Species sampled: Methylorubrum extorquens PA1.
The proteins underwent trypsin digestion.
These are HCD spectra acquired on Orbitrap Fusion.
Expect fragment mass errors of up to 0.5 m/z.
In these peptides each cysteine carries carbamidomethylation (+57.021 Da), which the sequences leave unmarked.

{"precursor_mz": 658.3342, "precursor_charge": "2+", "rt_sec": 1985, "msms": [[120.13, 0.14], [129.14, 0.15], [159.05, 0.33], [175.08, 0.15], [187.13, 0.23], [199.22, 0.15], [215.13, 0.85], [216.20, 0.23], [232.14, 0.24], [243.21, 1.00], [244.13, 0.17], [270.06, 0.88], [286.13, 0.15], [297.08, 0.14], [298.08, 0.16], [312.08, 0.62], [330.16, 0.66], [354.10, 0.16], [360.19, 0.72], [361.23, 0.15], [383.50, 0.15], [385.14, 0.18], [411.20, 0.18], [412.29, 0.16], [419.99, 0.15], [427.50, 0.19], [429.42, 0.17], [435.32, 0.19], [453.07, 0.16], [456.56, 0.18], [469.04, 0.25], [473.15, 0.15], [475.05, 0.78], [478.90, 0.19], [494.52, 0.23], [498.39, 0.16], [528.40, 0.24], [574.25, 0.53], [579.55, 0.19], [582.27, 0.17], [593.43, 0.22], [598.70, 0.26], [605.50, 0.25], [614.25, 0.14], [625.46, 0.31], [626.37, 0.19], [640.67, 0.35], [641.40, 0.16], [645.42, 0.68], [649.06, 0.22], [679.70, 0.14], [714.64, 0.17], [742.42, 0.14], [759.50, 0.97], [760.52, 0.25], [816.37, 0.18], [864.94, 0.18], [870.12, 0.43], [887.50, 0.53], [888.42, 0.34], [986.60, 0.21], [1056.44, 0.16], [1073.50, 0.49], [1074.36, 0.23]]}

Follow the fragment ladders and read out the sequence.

The neutral mass is 1314.654 Da for the 2+ precursor at m/z 658.3342.

In the y series, reading runs from the C-terminus and begins at water plus a proton (19.018):
y1 175.08: +156.06 = R
y2 232.14: +57.06 = G
y3 360.19: +128.05 = K/Q
y4 475.05: +114.86 = D
y5 574.25: +99.20 = V
y6 645.42: +71.17 = A
y7 759.50: +114.08 = N
y8 887.50: +128.00 = K/Q
y9 986.60: +99.10 = V
y10 1073.50: +86.90 = S
Remainder from the last y ion to MH+: 242.16 = possibly E + L/I, or K/Q + N (order not shown)

b ladder (N-terminus first), start = proton (1.007):
b2 243.21: +242.20 = possibly E + L/I, or K/Q + N (order not shown)
b3 330.16: +86.95 = S
b4 429.42: +99.26 = V
b? 742.42: +313.00 = a stretch that the mass alone does not identify

Putting the steps together: [gap 242.20]SV(K/Q)NAVD(K/Q)GR. This is not a full sequence.

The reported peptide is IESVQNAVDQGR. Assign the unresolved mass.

242.20 = IE (calculated 242.127)
The peptide's calculated mass is 1314.653 Da.

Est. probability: 0.99
Explained peaks: b2+ (243.21) | y7+ (759.50) | a2+ (215.13) | y4+ (475.05) | y3+ (360.19) | y6+ (645.42) | b3+ (330.16) | b3-H2O+ (312.08) | y5+ (574.25) | y8+ (887.50) | y10+ (1073.50) | y8+ isotope (888.42) | y7+ isotope (760.52) | y2+ (232.14) | y10+ isotope (1074.36) | y9+ (986.60) | b4-H2O+ (411.20) | b4+ (429.42) | y10-NH3+ or a10+ (1056.44) | y3+ isotope (361.23) | y1+ (175.08) | b7+ (742.42)